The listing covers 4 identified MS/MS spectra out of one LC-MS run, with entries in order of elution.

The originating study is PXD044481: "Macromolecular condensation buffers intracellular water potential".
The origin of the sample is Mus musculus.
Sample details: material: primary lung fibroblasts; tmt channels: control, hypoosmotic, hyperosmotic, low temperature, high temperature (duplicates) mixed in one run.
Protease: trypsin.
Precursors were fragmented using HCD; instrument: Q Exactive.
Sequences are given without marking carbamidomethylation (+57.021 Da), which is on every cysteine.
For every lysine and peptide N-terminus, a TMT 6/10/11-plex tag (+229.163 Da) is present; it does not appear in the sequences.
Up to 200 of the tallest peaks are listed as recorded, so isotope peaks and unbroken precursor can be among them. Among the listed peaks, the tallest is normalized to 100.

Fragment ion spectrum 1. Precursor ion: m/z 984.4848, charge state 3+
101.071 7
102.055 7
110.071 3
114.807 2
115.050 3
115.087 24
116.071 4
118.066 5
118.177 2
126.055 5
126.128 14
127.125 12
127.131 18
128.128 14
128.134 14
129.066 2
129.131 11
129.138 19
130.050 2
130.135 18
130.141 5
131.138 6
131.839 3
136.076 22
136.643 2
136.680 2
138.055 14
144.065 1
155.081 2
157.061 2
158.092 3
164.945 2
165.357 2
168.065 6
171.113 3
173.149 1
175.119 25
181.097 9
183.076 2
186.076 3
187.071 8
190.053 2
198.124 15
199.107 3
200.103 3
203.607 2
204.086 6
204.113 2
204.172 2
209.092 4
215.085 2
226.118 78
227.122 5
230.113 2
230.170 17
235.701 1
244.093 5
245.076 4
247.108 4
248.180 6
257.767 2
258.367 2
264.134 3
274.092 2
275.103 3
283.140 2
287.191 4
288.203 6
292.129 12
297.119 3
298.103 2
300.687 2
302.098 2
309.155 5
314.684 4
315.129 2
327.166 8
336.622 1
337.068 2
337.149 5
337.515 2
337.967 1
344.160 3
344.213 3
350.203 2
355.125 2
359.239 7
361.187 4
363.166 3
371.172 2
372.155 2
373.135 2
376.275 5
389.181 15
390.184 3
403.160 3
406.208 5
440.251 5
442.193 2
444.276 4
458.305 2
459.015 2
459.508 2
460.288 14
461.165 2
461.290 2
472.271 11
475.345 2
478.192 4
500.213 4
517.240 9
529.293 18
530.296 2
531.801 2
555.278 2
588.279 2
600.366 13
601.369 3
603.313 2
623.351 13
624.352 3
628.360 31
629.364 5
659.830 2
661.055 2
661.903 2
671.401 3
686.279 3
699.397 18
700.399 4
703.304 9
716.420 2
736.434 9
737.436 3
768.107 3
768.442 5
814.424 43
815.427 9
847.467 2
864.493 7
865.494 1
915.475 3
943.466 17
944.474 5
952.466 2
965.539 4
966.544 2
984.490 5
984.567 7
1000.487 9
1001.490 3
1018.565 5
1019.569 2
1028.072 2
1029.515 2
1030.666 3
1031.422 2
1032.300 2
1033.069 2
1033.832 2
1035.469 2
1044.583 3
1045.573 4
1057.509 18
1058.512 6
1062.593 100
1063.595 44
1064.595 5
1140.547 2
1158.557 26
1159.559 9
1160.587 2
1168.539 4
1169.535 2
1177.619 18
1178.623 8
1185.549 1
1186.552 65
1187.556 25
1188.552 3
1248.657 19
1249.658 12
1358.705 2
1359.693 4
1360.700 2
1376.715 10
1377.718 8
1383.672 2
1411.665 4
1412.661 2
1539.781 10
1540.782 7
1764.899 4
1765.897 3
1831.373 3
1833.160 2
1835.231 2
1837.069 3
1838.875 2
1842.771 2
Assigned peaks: 175.119 y1, 288.203 y2, 359.239 y3, 460.288 y4, 623.351 y5, 736.434 y6, 864.493 y7, 965.539 y8, 1062.593 y9, 531.801 y9 2+, 1177.619 y10, 1248.657 y11, 1376.715 y12, 1539.781 y13, 1764.899 y15, 287.191 b1, 344.213 b2, 472.271 b3, 529.293 b4, 628.360 b5, 699.397 b6, 814.424 b7, 943.466 b8, 1000.487 b9, 1057.509 b10, 1186.552 b11, 1411.665 b13, 158.092 y1-NH3, 847.467 y7-NH3, 1044.583 y9-H2O, 1045.573 y9-NH3, 1160.587 y10-NH3, 1358.705 y12-H2O, 1359.693 y12-NH3, 1168.539 b11-H2O, 444.276 a3, 600.366 a5, 671.401 a6, 915.475 a8, 1029.515 a10, 1158.557 a11, 1383.672 a13, 115.050 int(GG), 171.113 int(VA), 181.097 int(PT-H2O), 187.071 int(AD), 198.124 int(PQ-CO), 199.107 int(PT), 200.103 int(QA), 226.118 int(PQ), 230.113 int(TQ), 244.093 int(EGG), 245.076 int(DE), 264.134 int(QY-CO), 292.129 int(QY), 302.098 int(DEG), 309.155 int(PTQ-H2O), 315.129 int(QAD), 327.166 int(PTQ), 363.166 int(YQA), 373.135 int(ADEG), 389.181 int(PQY), 440.251 int(PTQL), 442.193 int(DPTQ), 478.192 int(YQAD), 517.240 int(PQYQ), 588.279 int(PQYQA), 603.313 int(PTQLY), 703.304 int(PQYQAD), 101.071 imm. Q, 102.055 imm. E, 136.076 imm. Y, 230.170 cleaved tag, 126.128 reporter, 127.125 reporter, 127.131 reporter, 128.128 reporter, 128.134 reporter, 129.131 reporter, 129.138 reporter, 130.135 reporter, 130.141 reporter, 131.138 reporter, 227.122 int(PQ) isotope, 390.184 int(PQY) isotope, 461.290 y4 isotope, 530.296 b4 isotope, 601.369 a5 isotope, 624.352 y5 isotope, 629.364 b5 isotope, 700.399 b6 isotope, 737.436 y6 isotope, 815.427 b7 isotope, 865.494 y7 isotope, 944.474 b8 isotope, 966.544 y8 isotope, 1001.490 b9 isotope, 1058.512 b10 isotope, 1063.595 y9 isotope, 1064.595 y9 2nd isotope, 1159.559 a11 isotope, 1169.535 b11-H2O isotope, 1178.623 y10 isotope, 1187.556 b11 isotope, 1188.552 b11 2nd isotope, 1249.658 y11 isotope, 1360.700 y12-NH3 isotope, 1377.718 y12 isotope, 1412.661 b13 isotope, 1540.782 y13 isotope, 1765.897 y15 isotope
ID: GGQGVADEGGEPQYQADPTQLYTAIR as its M+1 isotope [secure, 99%]
Modifications: only the fixed ones
Chemical formula: C124[13C]4H197N34[15N]O45
Source protein: Dystonin (Dst, Q91ZU6)
Species: Mus musculus

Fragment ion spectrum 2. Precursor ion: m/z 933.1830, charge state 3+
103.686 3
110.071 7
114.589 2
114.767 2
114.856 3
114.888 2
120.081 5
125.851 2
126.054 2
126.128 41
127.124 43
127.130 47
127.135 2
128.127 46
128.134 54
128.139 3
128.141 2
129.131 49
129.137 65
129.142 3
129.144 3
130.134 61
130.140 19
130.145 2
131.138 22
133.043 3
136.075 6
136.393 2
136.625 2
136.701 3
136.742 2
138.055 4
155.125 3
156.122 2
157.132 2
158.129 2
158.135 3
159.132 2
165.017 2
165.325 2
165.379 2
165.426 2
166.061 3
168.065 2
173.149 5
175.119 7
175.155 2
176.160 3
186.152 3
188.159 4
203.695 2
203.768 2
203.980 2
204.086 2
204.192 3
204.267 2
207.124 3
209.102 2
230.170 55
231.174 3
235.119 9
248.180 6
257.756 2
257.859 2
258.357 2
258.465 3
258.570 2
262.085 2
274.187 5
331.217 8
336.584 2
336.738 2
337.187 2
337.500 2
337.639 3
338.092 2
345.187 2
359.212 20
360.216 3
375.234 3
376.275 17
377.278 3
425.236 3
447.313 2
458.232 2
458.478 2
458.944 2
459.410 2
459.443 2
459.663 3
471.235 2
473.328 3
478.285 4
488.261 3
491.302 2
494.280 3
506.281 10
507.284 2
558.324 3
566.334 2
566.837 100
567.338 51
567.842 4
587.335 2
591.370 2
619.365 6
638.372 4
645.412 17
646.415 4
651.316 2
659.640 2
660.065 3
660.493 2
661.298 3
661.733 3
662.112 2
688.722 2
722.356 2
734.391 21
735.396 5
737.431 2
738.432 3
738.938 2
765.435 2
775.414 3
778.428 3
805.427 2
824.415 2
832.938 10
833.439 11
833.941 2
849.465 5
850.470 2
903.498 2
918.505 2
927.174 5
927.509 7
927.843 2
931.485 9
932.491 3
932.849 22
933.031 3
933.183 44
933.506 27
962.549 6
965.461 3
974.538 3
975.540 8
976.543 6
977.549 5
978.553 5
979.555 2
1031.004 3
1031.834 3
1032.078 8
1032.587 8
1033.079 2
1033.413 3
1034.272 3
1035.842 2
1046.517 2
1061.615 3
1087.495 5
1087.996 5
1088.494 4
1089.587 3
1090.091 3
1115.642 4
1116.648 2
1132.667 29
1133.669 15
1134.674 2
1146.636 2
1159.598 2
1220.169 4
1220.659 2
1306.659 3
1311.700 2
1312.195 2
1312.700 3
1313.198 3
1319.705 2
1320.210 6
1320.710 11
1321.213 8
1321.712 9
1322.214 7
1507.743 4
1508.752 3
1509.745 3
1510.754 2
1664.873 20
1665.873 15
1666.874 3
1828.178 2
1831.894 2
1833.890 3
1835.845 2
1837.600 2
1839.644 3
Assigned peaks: 376.275 y1, 447.313 y2, 645.412 y4, 1132.667 y8, 566.837 y8 2+, 1032.078 y14 2+, 1089.587 y15 2+, 359.212 b1, 506.281 b2, 619.365 b3, 734.391 b4, 805.427 b5, 965.461 b6, 1664.873 b10, 832.938 b10 2+, 1115.642 y8-NH3, 558.324 y8-NH3 2+, 331.217 a1, 478.285 a2, 591.370 a3, 927.174 prec-NH3 3+, 932.849 prec 3+, 488.261 int(PSFR), 587.335 int(NKD), 120.081 imm. F, 133.043 imm. C(cam), 230.170 cleaved tag, 126.128 reporter, 127.124 reporter, 127.130 reporter, 127.135 reporter, 128.127 reporter, 128.134 reporter, 128.139 reporter, 128.141 reporter, 129.131 reporter, 129.137 reporter, 129.142 reporter, 129.144 reporter, 130.134 reporter, 130.140 reporter, 130.145 reporter, 131.138 reporter, 231.174 cleaved tag isotope, 360.216 b1 isotope, 377.278 y1 isotope, 507.284 b2 isotope, 567.338 y8 2+ isotope, 567.842 y8 2+ 2nd isotope, 646.415 y4 isotope, 735.396 b4 isotope, 833.439 b10 2+ isotope, 833.941 b10 2+ 2nd isotope, 927.509 prec-NH3 3+ isotope, 927.843 prec-NH3 3+ 2nd isotope, 933.183 prec 3+ isotope, 1032.587 y14 2+ isotope, 1090.091 y15 2+ isotope, 1116.648 y8-NH3 isotope, 1133.669 y8 isotope, 1134.674 y8 2nd isotope, 1665.873 b10 isotope, 1666.874 b10 2nd isotope
ID: EFIDACLNKDPSFRPTAK as its M+1 isotope [secure, 99%]
Modifications: only the fixed ones
Chemical formula: C117[13C]12H205N28[15N]3O35S
Source protein: Serine/threonine-protein kinase 26 (Stk26, Q99JT2)
Species: Mus musculus

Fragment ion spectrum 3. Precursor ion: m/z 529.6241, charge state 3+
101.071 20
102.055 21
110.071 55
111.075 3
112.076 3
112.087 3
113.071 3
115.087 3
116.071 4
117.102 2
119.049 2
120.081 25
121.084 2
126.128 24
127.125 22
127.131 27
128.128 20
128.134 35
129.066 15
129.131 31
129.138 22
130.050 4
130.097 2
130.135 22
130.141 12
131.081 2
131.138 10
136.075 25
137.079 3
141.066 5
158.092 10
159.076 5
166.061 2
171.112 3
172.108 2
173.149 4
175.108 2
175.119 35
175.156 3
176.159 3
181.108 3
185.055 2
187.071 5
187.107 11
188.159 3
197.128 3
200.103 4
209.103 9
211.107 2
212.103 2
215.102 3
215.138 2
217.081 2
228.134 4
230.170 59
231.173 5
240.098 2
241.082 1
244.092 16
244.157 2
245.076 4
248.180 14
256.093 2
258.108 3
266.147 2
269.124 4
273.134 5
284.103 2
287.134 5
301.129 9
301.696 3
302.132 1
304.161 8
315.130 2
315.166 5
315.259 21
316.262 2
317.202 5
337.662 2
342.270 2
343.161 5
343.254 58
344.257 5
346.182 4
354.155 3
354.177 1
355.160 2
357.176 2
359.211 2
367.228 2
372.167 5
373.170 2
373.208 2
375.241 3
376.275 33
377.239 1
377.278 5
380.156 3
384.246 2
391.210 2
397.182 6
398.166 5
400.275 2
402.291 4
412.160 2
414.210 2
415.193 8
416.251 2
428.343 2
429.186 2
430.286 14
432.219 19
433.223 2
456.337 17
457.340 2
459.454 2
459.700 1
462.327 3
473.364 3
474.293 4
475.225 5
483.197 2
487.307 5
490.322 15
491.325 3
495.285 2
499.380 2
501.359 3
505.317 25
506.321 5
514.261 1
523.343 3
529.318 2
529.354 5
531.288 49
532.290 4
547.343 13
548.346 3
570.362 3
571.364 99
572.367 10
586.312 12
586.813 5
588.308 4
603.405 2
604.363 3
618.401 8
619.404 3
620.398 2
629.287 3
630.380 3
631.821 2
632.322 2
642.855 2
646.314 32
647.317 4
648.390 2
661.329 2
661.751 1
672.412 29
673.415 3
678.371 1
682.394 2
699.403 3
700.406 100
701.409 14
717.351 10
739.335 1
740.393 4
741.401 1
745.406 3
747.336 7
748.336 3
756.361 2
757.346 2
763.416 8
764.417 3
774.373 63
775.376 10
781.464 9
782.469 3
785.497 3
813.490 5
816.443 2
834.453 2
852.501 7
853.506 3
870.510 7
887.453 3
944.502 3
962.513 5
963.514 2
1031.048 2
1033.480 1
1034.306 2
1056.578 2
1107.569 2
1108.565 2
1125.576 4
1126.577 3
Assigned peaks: 175.119 y1, 304.161 y2, 432.219 y3, 531.288 y4, 266.147 y4 2+, 646.314 y5, 717.351 y6, 774.373 y7, 887.453 y8, 343.254 b1, 456.337 b2, 571.364 b3, 700.406 b4, 813.490 b5, 870.510 b6, 1056.578 b8, 158.092 y1-NH3, 287.134 y2-NH3, 414.210 y3-H2O, 415.193 y3-NH3, 514.261 y4-NH3, 629.287 y5-NH3, 756.361 y7-H2O, 757.346 y7-NH3, 682.394 b4-H2O, 852.501 b6-H2O, 315.259 a1, 428.343 a2, 672.412 a4, 785.497 a5, 129.066 int(GA), 159.076 int(AD-CO), 171.112 int(IG), 187.071 int(AD), 187.107 int(DV-CO), 215.102 int(DV), 217.081 int(DE-CO), 228.134 int(VQ), 240.098 int(QE-H2O), 244.092 int(GAD), 245.076 int(DE), 258.108 int(QE), 343.161 int(DVQ), 357.176 int(VQE), 101.071 imm. Q, 102.055 imm. E, 112.087 imm. R-NH3, 230.170 cleaved tag, 126.128 reporter, 127.125 reporter, 127.131 reporter, 128.128 reporter, 128.134 reporter, 129.131 reporter, 129.138 reporter, 130.135 reporter, 130.141 reporter, 131.138 reporter, 231.173 cleaved tag isotope, 316.262 a1 isotope, 344.257 b1 isotope, 433.223 y3 isotope, 457.340 b2 isotope, 532.290 y4 isotope, 572.367 b3 isotope, 647.317 y5 isotope, 673.415 a4 isotope, 701.409 b4 isotope, 775.376 y7 isotope, 853.506 b6-H2O isotope
ID: ILDEIGADVQER [secure, 99%]
Modifications: only the fixed ones
Chemical formula: C65[13C]4H116N17[15N]O24
Source protein: Pyrroline-5-carboxylate reductase 2 (Pycr2, Q922Q4)
Species: Mus musculus
Cleavage: one end was not made by the enzyme

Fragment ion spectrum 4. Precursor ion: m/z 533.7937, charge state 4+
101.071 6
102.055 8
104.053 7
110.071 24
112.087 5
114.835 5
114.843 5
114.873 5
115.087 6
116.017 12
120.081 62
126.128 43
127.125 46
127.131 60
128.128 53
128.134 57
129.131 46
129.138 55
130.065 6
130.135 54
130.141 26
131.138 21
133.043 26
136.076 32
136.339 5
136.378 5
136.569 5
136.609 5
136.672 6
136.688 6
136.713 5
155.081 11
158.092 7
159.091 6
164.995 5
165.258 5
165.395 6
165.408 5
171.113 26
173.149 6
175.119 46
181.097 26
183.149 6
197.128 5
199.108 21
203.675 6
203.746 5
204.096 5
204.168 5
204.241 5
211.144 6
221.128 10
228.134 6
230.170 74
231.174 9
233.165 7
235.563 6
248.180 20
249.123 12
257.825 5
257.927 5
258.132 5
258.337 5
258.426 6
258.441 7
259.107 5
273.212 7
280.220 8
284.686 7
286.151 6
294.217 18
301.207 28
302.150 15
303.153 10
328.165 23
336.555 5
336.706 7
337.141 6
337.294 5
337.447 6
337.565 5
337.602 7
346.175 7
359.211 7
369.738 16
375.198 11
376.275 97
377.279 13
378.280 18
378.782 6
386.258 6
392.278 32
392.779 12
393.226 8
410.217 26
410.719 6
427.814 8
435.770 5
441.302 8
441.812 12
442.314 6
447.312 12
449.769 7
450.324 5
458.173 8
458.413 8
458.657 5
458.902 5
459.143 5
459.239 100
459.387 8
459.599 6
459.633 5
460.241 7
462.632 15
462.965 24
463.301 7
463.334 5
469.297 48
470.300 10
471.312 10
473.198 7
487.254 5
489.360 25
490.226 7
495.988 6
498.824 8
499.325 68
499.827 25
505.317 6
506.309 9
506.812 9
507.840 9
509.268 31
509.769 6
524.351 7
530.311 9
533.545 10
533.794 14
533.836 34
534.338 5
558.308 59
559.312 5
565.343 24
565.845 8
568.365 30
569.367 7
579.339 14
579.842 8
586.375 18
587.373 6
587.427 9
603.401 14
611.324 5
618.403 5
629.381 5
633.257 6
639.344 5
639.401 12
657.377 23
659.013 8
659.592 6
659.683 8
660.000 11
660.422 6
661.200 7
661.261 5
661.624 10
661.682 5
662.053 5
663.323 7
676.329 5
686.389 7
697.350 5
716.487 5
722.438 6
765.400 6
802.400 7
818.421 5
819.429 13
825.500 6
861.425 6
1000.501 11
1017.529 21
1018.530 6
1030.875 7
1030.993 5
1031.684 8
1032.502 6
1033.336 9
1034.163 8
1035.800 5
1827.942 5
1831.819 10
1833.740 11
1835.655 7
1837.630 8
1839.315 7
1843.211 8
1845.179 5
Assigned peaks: 175.119 y1, 819.429 y6, 410.217 y6 2+, 1017.529 y8, 509.268 y8 2+, 639.344 y10 2+, 459.239 b2, 558.308 b3, 657.377 b4, 158.092 y1-NH3, 802.400 y6-NH3, 1000.501 y8-NH3, 530.311 a3, 629.381 a4, 533.794 prec 4+, 328.165 int(PTF-H2O), 346.175 int(PTF), 104.053 imm. M, 112.087 imm. R-NH3, 120.081 imm. F, 136.076 imm. Y, 230.170 cleaved tag, 126.128 reporter, 127.125 reporter, 127.131 reporter, 128.128 reporter, 128.134 reporter, 129.131 reporter, 129.138 reporter, 130.135 reporter, 130.141 reporter, 131.138 reporter, 231.174 cleaved tag isotope, 410.719 y6 2+ isotope, 509.769 y8 2+ isotope, 559.312 b3 isotope, 1018.530 y8 isotope
ID: NDVVPTFIPTPMYRPR [probable, 85%]
Modifications: only the fixed ones
Chemical formula: C95[13C]4H155N24[15N]O25S
Source protein: Cadherin-3 (Cdh3, P10287)
Species: Mus musculus